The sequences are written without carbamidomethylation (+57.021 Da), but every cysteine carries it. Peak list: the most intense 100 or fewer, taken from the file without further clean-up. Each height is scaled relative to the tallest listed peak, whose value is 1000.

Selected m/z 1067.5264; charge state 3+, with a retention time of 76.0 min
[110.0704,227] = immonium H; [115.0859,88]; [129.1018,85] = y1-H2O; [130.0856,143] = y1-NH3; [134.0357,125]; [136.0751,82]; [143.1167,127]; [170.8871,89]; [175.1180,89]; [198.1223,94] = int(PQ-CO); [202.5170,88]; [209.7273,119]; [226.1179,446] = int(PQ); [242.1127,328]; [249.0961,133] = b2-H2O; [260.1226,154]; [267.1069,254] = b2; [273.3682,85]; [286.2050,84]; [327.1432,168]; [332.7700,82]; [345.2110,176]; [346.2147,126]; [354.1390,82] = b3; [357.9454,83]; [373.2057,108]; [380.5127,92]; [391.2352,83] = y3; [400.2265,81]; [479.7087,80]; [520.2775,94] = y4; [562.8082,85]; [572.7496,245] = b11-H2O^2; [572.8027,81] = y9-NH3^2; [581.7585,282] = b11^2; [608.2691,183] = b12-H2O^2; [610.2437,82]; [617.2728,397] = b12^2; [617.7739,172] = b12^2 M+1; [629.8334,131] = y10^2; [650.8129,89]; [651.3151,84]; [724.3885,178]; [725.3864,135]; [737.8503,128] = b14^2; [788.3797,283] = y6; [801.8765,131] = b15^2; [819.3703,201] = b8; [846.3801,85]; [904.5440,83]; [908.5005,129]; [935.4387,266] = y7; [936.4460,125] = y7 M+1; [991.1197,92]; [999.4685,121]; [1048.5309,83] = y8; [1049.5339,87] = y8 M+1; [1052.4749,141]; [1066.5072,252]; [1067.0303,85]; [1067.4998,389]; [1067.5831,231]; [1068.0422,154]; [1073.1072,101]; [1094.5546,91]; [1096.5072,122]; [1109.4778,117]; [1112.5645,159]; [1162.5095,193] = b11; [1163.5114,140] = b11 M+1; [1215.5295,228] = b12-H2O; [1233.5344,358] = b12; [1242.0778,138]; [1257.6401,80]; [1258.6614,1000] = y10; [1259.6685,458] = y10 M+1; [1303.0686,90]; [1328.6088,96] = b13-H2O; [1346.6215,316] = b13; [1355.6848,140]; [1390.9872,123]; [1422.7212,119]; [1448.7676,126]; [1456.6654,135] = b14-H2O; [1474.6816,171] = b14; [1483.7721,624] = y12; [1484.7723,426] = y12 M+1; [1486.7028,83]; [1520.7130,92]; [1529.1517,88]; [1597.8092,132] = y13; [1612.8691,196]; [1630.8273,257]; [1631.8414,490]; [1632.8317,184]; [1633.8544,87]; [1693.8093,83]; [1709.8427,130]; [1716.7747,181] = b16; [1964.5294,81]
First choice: EHSSLGHADLDALQQNPQPLIFHMEMLK selected as M+1, probability 90%
Modified residues: none | Molecular formula: C140H219N39O43S2 | Calculated monoisotopic mass: 3198.5590 Da | Backbone bonds with an ion: 15 of 27 | Source protein: AH receptor-interacting protein (AIP, O00170) | Organism: Homo sapiens | Measured neutral mass: 3199.557 Da (M+1 peak) | Order not fixed by the main ion series: E1-H2, S4-A8, D9-D11, P17-Q18, P19-L20, H23-M24, M26-K28

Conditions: The specimen is from Homo sapiens. Proteolysis: trypsin. Precursors were fragmented using HCD.